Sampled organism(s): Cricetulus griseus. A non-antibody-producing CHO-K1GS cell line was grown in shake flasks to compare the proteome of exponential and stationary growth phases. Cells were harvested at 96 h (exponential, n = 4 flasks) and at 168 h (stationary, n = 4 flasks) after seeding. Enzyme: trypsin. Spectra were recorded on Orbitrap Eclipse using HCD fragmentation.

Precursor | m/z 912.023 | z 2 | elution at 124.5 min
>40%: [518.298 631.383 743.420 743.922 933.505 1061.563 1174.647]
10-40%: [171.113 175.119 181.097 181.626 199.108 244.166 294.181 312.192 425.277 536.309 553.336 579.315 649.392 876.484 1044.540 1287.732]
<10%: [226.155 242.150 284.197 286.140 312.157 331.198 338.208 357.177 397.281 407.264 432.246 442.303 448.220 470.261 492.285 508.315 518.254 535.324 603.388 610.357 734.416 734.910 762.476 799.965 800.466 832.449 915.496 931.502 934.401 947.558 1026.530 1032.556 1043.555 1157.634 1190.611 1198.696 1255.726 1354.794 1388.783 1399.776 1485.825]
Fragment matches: y2 +PK (244.17), y3 +S (331.20), y4 +T (432.25), y5 +F (579.32), y8 +PSI (876.48), y9 +G (933.51), y10 +Q (1061.56), y11 +L (1174.65), y12 +L (1287.73), y13 +T (1388.78), y14 +P (1485.83), y14(2+) (743.42), y15(2+) +L (799.97), b3 +(pyro)-QLL (338.21), b5 +PT (536.31), b6 +L (649.39), b7 +L (762.48), b9 +QG (947.56), y2-H2O (226.16), y9-H2O (915.50), y10-H2O (1043.56), y10-NH3 (1044.54), y14-H2O(2+) (734.42), y14-NH3(2+) (734.91), b5-H2O (518.30), b6-H2O (631.38), a5 (508.32), internal PT-CO (171.11), internal PT-H2O (181.10), internal PT (199.11), internal LQ (242.15), internal TSP (286.14), internal LPT-H2O (294.18), internal LPT (312.19), internal LLPT (425.28), internal PTLLQ (553.34), internal PTLLQG (610.36), y14(2+) M+1 (743.92), y15(2+) M+1 (800.47)
Best candidate: (pyro)-QLLPTLLQGPSIFTSPK
Estimated probability: 99%
Modified residues: cyclisation to pyroglutamate on the N-terminus; Share of listed intensity explained: 86%; Bond coverage: 12 of 16; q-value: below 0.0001; Observed mass: 1822.031 Da